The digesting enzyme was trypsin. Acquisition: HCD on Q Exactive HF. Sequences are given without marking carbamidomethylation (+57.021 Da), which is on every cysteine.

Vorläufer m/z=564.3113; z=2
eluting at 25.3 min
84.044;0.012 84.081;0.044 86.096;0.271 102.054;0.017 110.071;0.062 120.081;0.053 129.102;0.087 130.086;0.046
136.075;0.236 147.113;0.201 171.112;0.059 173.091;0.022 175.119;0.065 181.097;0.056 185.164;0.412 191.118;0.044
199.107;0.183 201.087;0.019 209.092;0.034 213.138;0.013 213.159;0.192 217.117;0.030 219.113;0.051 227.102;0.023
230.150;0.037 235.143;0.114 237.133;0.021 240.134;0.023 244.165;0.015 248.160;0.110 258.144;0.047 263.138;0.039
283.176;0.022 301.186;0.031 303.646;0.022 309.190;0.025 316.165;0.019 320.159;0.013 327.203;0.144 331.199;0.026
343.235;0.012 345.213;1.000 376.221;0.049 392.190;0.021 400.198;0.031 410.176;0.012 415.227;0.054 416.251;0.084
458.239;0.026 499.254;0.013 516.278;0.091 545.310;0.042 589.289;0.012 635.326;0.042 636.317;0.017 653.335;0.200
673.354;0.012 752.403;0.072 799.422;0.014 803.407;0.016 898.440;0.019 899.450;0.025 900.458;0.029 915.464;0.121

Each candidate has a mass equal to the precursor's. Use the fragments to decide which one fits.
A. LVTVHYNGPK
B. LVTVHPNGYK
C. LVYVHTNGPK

The answer is C.

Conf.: high, 99%
Assigned peaks:
  84.081 K-NH3 immonium
  86.096 L/I immonium
  110.071 H immonium
  129.102 y1-H2O
  130.086 y1-NH3
  136.075 Y immonium
  147.113 y1
  185.164 a2
  213.159 b2
  235.143 internal-VY-CO
  237.133 internal-VH
  244.165 y2
  263.138 internal-VY
  283.176 y3-H2O
  301.186 y3
  376.221 b3
  400.198 internal-YVH
  410.176 internal-HTNG
  415.227 y4
  458.239 y8++
  499.254 y5-NH3
  516.278 y5
  635.326 y6-H2O
  653.335 y6
  752.403 y7
  898.440 y8-NH3
  915.464 y8